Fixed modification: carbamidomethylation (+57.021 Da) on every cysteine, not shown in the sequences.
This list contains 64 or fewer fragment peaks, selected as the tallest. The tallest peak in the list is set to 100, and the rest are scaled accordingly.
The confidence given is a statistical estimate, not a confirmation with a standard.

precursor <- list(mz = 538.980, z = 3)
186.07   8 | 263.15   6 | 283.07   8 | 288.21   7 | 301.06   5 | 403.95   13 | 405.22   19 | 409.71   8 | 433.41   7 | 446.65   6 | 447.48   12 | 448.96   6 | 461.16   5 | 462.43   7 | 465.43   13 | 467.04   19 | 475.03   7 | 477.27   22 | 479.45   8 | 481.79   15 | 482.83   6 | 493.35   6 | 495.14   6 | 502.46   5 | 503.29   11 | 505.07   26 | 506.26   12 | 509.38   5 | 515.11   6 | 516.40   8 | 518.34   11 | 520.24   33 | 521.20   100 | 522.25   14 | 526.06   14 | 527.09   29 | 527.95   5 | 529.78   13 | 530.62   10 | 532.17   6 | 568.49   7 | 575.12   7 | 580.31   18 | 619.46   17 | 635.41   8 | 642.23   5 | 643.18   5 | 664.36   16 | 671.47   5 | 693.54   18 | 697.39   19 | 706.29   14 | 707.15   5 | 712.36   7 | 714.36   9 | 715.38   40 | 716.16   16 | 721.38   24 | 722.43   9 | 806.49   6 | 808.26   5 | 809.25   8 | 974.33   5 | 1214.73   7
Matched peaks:
y2 +LR 288.21
y5 +SM(ox)L 635.41
y7 +SS 809.25
y7++ 405.22
y9++ +LL 518.34
y10++ +L 575.12
y13++ +PIA 715.38
b2 +AN 186.07
b3 +P 283.07
b5 +IA 467.04
b6 +L 580.31
b7 +L 693.54
b8 +L 806.49
b8++ 403.95
b9++ +S 447.48
b12 +SSM(ox) 1214.73
b13++ +L 664.36
b14++ +L 721.38
b10-H2O++ 481.79
Top hit: ANPIALLLSSSM(ox)LLR, probability 99%
Mods: oxidation on M12
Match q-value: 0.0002
Protein match: Isopropylmalate dehydrogenase-like domain-containing protein (KP509_20G066100, A0A8T2SJX8)
Position in protein: 327-341
Neutral mass: 1613.918 Da

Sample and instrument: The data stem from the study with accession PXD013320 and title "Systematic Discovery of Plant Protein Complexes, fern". Sample from Ceratopteris richardii. The sample: run type: fraction series; material: frond extract; extract: native extract, size exclusion chromatography. The protease used was trypsin. Tandem mass spectra were obtained on Orbitrap Fusion. Expect fragment mass errors of up to 0.5 m/z.